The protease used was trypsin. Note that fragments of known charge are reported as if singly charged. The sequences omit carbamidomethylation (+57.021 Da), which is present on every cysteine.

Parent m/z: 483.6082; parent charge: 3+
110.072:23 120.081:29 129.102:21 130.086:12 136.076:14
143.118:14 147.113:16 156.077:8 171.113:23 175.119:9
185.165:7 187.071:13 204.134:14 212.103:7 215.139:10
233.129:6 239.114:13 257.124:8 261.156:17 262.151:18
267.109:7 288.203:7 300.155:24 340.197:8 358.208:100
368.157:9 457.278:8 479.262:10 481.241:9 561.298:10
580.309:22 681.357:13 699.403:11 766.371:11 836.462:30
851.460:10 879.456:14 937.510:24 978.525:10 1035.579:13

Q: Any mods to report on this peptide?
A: The answer is no.

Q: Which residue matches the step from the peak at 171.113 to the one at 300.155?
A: Gap 129.042: glutamate (E), residue mass 129.043.

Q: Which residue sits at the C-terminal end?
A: K = lysine.

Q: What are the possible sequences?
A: LGEIVTHELVPGGK 99%

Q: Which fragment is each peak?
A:
358.208  y_4
836.462  y_8
300.155  b_3
937.510  y_9
171.113  b_2
110.072  immonium H
129.102  y_1-H2O
261.156  y_3
147.113  y_1
204.134  y_2
879.456  b_8
143.118  a_2
187.071  internal GE
239.114  internal TH
130.086  y_1-NH3
699.403  y_7
479.262  internal HELV
851.460  a_8
481.241  internal THEL
368.157  internal THE
457.278  y_5
340.197  y_4-H2O
267.109  internal HE
212.103  internal PGG